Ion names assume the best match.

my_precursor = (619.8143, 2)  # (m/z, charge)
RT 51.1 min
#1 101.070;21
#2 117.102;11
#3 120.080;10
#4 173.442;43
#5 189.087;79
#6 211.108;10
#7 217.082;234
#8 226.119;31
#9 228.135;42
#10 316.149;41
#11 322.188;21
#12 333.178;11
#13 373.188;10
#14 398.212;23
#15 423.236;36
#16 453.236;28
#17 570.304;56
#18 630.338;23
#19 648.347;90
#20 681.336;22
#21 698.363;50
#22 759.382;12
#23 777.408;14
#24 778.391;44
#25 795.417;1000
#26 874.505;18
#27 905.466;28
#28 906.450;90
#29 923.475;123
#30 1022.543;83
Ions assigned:
y2: 322.188
y3: 423.236
y4: 570.304
y5: 698.363
y6: 795.417
y6^2: 398.212
y7: 923.475
y8: 1022.543
b2: 217.082
b3: 316.149
y5-NH3: 681.336
y6-H2O: 777.408
y6-NH3: 778.391
y7-H2O: 905.466
y7-NH3: 906.450
y7-H2O^2: 453.236
a2: 189.087
internal QP: 226.119
internal VQ: 228.135
internal PQF: 373.188
internal PQFTR: 630.338
immonium Q: 101.070
immonium F: 120.080
Peptide: SEVQPQFTRF
Probability correct: 99%
Formula: C56H83N15O17; Monoisotopic mass: 1237.6091 Da; Protein: Mediator of RNA polymerase II transcription subunit 23 (MED23, Q9ULK4); Protein positions: 659-668; Observed mass: 1237.614 Da; Order taken from the database: S1-E2, R9-F10

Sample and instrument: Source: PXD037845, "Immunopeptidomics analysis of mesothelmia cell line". Species: Homo sapiens. Digestion: none; peptides measured without protease treatment. Spectra from Orbitrap Fusion.